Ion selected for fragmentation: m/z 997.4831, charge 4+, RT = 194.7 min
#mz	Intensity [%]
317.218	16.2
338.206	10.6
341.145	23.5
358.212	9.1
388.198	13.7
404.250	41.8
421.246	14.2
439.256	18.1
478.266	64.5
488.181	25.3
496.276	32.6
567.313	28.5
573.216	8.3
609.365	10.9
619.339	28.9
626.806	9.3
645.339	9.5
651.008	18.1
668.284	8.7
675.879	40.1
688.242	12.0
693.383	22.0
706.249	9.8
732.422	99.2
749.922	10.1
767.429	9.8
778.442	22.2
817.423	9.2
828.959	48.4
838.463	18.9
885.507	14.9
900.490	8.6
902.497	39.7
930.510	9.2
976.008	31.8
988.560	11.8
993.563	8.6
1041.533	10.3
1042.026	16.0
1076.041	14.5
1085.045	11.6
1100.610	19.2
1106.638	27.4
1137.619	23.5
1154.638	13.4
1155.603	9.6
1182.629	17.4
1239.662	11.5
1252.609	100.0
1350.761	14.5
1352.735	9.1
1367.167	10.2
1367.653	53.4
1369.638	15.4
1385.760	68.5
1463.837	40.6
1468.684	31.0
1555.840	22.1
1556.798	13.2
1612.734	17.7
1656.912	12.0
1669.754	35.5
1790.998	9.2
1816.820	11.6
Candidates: {"ATGKPAQYIAVHIIPDQM(ox)MSFGGSTDPCALCSLYSIGK": 0.80, "ATGKPAQYIAVHIIPDQMM(ox)SFGGSTDPCALCSLYSIGK": 0.05}
The doubt is over which residue is modified.
Interpreted peaks (best match): 317.218 -> y3 | 404.250 -> y4 | 567.313 -> y5 | 767.429 -> y7 | 1369.638 -> y13 | 358.212 -> b4 | 817.423 -> b8 | 930.510 -> b9 | 1100.610 -> b11 | 619.339 -> b12^2 | 1350.761 -> b13 | 675.879 -> b13^2 | 1463.837 -> b14 | 732.422 -> b14^2 | 838.463 -> b16^2 | 902.497 -> b17^2 | 976.008 -> b18^2 | 651.008 -> b18^3 | 1041.533 -> b19^2 | 1085.045 -> b20^2 | 1367.167 -> b26^2 | 1076.041 -> b20-H2O^2 | 341.145 -> internal PDQ | 439.256 -> internal IIPD | 488.181 -> internal PDQM(ox) | 706.249 -> internal PDQM(ox)MS | 1042.026 -> b19^2 isotope

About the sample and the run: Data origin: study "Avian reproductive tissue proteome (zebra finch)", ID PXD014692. This sample is of Taeniopygia guttata origin. The sample: run type: fraction series; extract: RIPA buffer protein extract, SDS-PAGE in-gel tryptic digest. For digestion, trypsin was used. Instrument used: Q Exactive. Fragmentation used: HCD.